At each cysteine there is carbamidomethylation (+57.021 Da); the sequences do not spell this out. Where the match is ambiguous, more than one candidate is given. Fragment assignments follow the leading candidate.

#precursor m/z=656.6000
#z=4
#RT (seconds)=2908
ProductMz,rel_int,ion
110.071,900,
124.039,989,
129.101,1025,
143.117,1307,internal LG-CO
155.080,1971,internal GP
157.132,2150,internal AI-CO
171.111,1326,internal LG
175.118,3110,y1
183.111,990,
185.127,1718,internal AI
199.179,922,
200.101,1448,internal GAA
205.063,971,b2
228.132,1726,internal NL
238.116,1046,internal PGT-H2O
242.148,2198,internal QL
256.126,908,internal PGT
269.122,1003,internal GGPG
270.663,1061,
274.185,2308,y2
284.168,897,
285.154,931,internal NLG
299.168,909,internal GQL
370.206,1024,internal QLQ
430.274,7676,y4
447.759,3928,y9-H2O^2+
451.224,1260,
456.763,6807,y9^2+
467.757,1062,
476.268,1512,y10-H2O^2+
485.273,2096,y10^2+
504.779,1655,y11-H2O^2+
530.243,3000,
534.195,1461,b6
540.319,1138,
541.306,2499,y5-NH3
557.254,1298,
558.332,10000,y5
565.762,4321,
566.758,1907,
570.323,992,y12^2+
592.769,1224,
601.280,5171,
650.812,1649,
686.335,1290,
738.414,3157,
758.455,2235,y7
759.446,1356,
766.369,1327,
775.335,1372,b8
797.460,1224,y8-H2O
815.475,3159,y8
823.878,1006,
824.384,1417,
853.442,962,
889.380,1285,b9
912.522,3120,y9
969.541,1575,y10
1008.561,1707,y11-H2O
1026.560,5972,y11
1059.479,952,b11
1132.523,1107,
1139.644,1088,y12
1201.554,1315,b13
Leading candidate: GM[+15.9949]GSGQLQNLGAAVAILGGPGTVQGVVR, probability 0.99
Calculated mass: 2622.3912 Da; Mass error: -7.7 ppm; Intensity explained: 69%; Bond coverage: 16 of 27; Protein: Copper chaperone for superoxide dismutase (CCS, O14618); Location: 77-104; Measured neutral mass: 2622.371 Da; Order not fixed by the main ion series: G1-M2, G3-Q6, L7-Q8, L10-G11, V14-I16, T22-V23, G25-V26

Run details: The sample material stems from Homo sapiens. Protein cleavage by trypsin. Peptides were fragmented with HCD.